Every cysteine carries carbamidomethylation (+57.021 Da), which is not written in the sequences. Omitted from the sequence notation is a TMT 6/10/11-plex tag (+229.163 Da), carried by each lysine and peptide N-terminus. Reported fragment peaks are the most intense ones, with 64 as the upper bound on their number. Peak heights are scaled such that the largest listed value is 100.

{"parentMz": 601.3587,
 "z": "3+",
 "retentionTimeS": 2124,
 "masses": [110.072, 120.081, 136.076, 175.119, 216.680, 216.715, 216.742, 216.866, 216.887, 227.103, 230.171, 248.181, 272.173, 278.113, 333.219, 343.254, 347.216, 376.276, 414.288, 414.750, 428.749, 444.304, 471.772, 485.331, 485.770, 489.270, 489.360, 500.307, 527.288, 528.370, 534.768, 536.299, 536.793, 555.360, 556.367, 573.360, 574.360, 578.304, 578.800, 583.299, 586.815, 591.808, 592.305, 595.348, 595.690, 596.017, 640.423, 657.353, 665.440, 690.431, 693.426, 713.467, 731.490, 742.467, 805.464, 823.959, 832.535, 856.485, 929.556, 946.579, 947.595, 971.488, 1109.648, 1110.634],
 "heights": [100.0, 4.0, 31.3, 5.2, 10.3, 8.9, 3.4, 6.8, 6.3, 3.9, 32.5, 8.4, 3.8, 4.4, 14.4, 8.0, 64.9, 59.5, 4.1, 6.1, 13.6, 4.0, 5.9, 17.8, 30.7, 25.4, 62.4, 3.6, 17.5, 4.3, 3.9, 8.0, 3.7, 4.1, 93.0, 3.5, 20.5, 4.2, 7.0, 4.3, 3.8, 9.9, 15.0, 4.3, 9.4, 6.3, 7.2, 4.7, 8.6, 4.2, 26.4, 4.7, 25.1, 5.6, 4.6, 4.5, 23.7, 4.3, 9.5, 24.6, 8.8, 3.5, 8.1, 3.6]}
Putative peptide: LAAAHYNTEILK
Certainty: almost certain
Elemental formula: C77[13C]8H138N18[15N]2O22
Calculated monoisotopic mass: 1801.0504 Da
Backbone bonds with an ion: 10 of 11
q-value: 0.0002
From protein: Vascular endothelial growth factor C (Vegfc, O35757)
Protein positions: 105-116
Measured neutral mass: 1801.054 Da
Stretches of unproven order: E9-I10
Fragment annotation: imm H at 110.072, imm Y at 136.076, intact tag at 230.171, int(YN) at 278.113, b1 at 343.254, b5^2+ at 347.216, y1 at 376.276, b2 at 414.288, b6^2+ at 428.749, b3 at 485.331, b7^2+ at 485.770, y2 at 489.360, b8-H2O^2+ at 527.288, a4 at 528.370, b8^2+ at 536.299, b4 at 556.367, b9-H2O^2+ at 591.808, b9-NH3^2+ at 592.305, precursor-H2O^3+ at 595.348, precursor-NH3^3+ at 595.690, b10^2+ at 657.353, b5 at 693.426, y4-H2O at 713.467, y4 at 731.490, y5 at 832.535, b6 at 856.485, y6-NH3 at 929.556, y6 at 946.579, y7 at 1109.648

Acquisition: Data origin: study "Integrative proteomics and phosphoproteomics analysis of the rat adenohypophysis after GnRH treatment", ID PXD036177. Species of origin: Rattus norvegicus. Sample conditions: material: adenohypophysis; multiplexed conditions: negative control and GnRH (gonadorelin) treated. Protease for the digest: trypsin. Tandem mass spectra were obtained on Q Exactive HF by means of HCD fragmentation.